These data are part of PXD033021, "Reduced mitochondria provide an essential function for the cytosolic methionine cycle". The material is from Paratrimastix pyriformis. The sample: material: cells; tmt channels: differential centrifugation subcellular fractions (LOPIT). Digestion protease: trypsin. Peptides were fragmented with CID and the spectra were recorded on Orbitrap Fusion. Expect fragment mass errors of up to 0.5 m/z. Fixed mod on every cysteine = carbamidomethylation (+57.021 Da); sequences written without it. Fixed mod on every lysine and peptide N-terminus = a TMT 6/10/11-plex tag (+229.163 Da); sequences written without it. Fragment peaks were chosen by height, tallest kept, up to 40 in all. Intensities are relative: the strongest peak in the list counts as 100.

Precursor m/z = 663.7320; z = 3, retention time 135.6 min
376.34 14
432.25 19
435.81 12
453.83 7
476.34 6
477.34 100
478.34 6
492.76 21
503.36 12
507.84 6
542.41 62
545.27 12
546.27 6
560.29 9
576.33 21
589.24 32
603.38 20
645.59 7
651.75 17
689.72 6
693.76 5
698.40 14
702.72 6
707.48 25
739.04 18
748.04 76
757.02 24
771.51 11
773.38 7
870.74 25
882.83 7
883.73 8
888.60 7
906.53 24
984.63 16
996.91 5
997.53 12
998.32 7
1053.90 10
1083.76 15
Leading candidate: LLFPAVNVN(+0.98)QSVTK
Conf.: 0.70
Could also be: LLFPAVNVNQ(+0.98)SVTK (prob. 0.25)
Protein match: Adenosylhomocysteinase (PAPYR_7721, A0ABQ8UEP3)
Precursor neutral mass: 1988.174 Da
Interpreted peaks (top candidate):
mz,ion
376.34,y_1
435.81,b_6²⁺
453.83,y_6²⁺
477.34,y_2
478.34,y_2 13C
492.76,b_7²⁺
503.36,y_7²⁺
542.41,b_8²⁺
560.29,y_8²⁺
576.33,y_3
603.38,b_3
645.59,y_10²⁺
698.40,b_11-H2O²⁺
707.48,b_11²⁺
748.04,b_12-H2O²⁺
757.02,b_12²⁺
771.51,b_5
888.60,y_6-H2O
906.53,y_6
984.63,b_7
1083.76,b_8